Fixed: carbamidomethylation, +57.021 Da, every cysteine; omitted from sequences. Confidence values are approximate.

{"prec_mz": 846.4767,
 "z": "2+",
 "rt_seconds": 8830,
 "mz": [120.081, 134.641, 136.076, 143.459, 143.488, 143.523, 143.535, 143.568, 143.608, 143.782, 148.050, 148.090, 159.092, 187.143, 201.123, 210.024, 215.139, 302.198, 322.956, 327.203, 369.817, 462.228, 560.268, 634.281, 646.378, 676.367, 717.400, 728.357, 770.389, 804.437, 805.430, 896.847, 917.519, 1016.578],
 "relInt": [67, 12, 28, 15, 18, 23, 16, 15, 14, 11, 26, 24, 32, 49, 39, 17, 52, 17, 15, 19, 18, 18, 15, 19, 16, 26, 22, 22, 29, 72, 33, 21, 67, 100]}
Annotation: 120.08 is Imm-F | 187.14 is a(2) | 201.12 is LS internal | 215.14 is b(2) | 302.20 is y(2) | 327.20 is NIV internal | 676.37 is b(6) | 717.40 is y(7) | 804.44 is y(8) | 917.52 is y(9) | 1016.58 is y(10)
Top hit: TLFSNIVLSGGSTLFK(+8)
Confidence: good
Mods: a heavy SILAC label on K16 | Precursor error: +0.2 ppm | Intensity explained: 54% | Protein match: Alpha-centractin (ACTR1A, P61163) | Protein positions: 293-308 | Protein's organism: Homo sapiens | Order taken from the database: T1-L2, F3-I6, G10-L14, F15-K16

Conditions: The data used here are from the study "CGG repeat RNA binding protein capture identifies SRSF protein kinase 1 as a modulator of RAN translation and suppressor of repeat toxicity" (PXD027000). Sample organism: Homo sapiens. Sample conditions: strain: HEK293T; material: cells; extract: FLAG pull-down of PP7-tagged RNA. Peptides were produced with trypsin as the protease. Spectra were recorded on Orbitrap Fusion using HCD fragmentation.